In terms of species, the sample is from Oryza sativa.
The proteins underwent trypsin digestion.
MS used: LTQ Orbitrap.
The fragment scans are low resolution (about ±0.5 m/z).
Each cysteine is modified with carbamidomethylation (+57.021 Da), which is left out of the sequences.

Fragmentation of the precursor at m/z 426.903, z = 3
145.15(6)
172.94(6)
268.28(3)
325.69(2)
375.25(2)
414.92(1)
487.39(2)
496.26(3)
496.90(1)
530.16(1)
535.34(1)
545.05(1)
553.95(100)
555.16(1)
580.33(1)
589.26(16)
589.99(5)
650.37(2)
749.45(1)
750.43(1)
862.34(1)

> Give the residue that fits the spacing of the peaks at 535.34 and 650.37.
It works out to 115.03, which fits aspartate (D) (residue mass 115.03).

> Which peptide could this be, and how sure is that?
TADEIVDFIKK (confidence 0.99)

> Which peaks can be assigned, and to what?
y9 2+ 553.95, y10 2+ 589.26, a2 145.15, b2 172.94, y8 2+ 496.26, y4 2+ 268.28, y5 650.37, y6 749.45, b5 530.16, y4 535.34

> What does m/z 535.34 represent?
m/z 535.34 is due to y4, that is, the last 4 residues (FIKK), charge 1+.

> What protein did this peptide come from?
Protein disulfide isomerase-like 1-1 (PDIL1-1, Q53LQ0), residues 478 to 488; it is shared, with other genes numbering 2.

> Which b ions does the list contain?
b2 and b5.